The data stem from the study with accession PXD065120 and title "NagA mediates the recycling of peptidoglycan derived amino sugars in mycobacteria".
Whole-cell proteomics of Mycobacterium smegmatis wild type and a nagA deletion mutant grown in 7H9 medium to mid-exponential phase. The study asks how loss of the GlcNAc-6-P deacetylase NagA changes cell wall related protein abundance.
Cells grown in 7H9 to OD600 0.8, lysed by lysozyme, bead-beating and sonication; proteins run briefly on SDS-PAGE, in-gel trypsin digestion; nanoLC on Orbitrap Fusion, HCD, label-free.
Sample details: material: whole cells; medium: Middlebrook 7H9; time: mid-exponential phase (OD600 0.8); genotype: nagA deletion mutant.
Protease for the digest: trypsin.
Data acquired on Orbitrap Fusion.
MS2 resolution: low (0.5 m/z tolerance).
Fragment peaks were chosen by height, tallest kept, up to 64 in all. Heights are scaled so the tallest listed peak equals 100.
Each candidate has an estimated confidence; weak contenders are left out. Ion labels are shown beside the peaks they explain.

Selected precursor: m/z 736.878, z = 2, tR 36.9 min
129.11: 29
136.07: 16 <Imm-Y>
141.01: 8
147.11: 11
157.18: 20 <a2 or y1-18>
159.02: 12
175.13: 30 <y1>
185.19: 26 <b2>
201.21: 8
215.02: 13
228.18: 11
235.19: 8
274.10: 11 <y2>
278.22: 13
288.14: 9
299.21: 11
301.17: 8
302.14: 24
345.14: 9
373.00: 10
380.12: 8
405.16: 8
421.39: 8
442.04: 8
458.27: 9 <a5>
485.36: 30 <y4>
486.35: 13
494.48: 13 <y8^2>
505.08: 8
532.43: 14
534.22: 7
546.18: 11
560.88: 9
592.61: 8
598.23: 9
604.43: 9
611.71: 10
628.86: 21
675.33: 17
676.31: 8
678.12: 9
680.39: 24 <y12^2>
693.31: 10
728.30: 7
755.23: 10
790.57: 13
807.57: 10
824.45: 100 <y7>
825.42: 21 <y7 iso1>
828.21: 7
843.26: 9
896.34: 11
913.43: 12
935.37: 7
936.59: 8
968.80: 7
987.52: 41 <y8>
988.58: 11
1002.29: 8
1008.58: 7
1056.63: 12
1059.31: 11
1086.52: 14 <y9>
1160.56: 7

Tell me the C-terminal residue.
Arginine, R.

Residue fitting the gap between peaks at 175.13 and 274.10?
gap=98.97; residue=valine (V); residue mass=99.07

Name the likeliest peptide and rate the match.
LASDVYPNQPNVR
Estimated confidence: 0.99

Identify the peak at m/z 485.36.
The m/z 485.36 peak is y4, meaning the last 4 residues (PNVR), charge 1+.

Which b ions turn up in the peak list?
b2.

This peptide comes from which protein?
Galactan 5-O-arabinofuranosyltransferase (aftA, A0R611), residues 572 to 584.

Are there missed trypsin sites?
Zero.